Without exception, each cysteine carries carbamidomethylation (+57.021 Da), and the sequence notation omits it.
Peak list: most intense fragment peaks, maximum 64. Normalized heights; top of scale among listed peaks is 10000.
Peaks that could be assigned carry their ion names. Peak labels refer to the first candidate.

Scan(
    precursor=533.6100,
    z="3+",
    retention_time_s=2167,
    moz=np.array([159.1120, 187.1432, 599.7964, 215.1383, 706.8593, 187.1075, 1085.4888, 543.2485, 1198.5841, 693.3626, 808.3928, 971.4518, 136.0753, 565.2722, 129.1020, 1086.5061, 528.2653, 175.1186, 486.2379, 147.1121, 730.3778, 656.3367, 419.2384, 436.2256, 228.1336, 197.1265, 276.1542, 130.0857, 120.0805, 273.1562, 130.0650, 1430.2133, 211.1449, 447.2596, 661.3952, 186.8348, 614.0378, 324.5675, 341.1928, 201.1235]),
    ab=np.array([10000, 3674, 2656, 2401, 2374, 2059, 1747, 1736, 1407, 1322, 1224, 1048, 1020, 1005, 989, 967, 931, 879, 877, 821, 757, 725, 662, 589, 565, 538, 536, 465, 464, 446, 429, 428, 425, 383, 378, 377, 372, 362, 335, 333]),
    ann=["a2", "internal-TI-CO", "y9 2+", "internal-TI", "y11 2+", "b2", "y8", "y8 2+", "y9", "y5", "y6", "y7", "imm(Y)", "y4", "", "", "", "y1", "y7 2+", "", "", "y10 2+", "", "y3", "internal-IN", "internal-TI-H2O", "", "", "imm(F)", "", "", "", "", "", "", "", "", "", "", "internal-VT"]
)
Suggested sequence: SVTIINYDKEFNR, 99%
Monoisotopic mass: 1597.8100 Da | Mass error: -1.2 ppm | Cleavages seen: 10 of 12 | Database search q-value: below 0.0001 | Source protein: Nuclear RNAi defective-3 protein (nrde-3, Q21691) | Protein positions: 608-620 | Organism: Caenorhabditis elegans | Neutral mass: 1597.808 Da

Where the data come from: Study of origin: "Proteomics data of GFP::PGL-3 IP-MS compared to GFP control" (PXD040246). Sample source (organism): Caenorhabditis elegans. Conditions of this sample: material: embryos; treatment: heat stress (26 °C); extract: GFP-Trap immunoprecipitation. Digestion: trypsin. Fragmentation was carried out by HCD, with Orbitrap Exploris 480 as the instrument.